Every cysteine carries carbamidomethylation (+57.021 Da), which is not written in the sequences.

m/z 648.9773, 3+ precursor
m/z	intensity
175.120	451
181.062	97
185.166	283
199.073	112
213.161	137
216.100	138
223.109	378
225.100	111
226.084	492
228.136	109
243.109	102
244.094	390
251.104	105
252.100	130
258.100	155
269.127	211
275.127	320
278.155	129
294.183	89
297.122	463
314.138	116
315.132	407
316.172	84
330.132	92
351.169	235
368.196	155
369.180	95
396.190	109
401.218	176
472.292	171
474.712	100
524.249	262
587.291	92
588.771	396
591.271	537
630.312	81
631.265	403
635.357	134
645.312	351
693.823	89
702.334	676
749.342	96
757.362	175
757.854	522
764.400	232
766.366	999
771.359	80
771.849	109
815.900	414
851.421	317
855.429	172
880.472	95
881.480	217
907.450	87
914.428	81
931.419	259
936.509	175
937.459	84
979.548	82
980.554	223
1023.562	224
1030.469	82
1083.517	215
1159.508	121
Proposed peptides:
1. ENAVQNIEVCCARPER, high
Modified residues: only the fixed ones
Formula: C77H129N27O28S2
Calculated monoisotopic mass: 1943.8942 Da
Precursor error: +8.2 ppm
Intensity explained: 52%
Measured neutral mass: 1943.910 Da
Residues whose order the peaks leave open: E1-N2, C10-R13, P14-E15
Ion assignments:
175.120  y1 +R
401.218  y3 +PE
474.712  y7(2+)
524.249  y8(2+) +V
588.771  y9(2+) +E
645.312  y10(2+) +I
702.334  y11(2+) +N
766.366  y12(2+) +Q
815.900  y13(2+) +V
851.421  y14(2+) +A
244.094  b2 +EN
315.132  b3 +A
771.359  y6-17
1030.469  y8-17
1159.508  y9-17
693.823  y11-17(2+)
757.362  y12-18(2+)
757.854  y12-17(2+)
226.084  b2-18
297.122  b3-18
396.190  b4-18
216.100  a2
228.136  int. VQ
243.109  int. QN

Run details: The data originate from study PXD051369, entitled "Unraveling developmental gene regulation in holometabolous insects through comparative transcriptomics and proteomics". The sample comes from Bombyx mori. Sample conditions: material: whole animal; time: egg, freshly laid (white); stage: egg. The digesting enzyme was trypsin. Spectra were recorded on Orbitrap Exploris 480 using HCD fragmentation.